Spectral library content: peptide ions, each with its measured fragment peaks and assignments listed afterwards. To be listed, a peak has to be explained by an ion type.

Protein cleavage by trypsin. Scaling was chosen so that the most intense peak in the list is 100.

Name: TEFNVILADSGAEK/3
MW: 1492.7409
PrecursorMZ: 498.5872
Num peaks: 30
84.043 15 immonium E-H2O
84.081 24 immonium K-NH3
86.095 100 immonium L/I
120.079 31 immonium F
130.084 16 y1-NH3
147.110 20 y1
185.127 13 internal LA
203.098 35 a2
213.087 15 b2-H2O
214.117 20 internal NV
231.096 44 b2
242.077 24 internal DSG-H2O
258.145 35 y2-H2O
260.088 25 internal DSG
262.117 68 internal FN
276.152 22 y2
347.192 20 y3
360.155 13 b3-H2O
361.187 23 internal FNV
404.208 12 y4
474.194 12 b4-H2O
491.252 37 y5
492.215 35 b4
573.274 13 b5-H2O
574.259 18 b5-NH3
591.281 44 b5
606.278 32 y6
659.306 11 y7-H2O
677.303 29 y7
790.386 31 y8
Estimated confidence: very high

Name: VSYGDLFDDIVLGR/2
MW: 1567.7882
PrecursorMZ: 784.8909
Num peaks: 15
86.095 19 immonium L/I
120.082 26 immonium F
136.078 45 immonium Y
232.138 22 y2
328.193 26 y3-NH3
332.161 27 b3-H2O
345.227 30 y3
444.295 16 y4
557.364 27 y5
672.399 64 y6
776.383 12 precursor-NH3^2
787.418 34 y7
934.497 100 y8
1047.573 19 y9
1219.638 30 y11
Estimated confidence: very high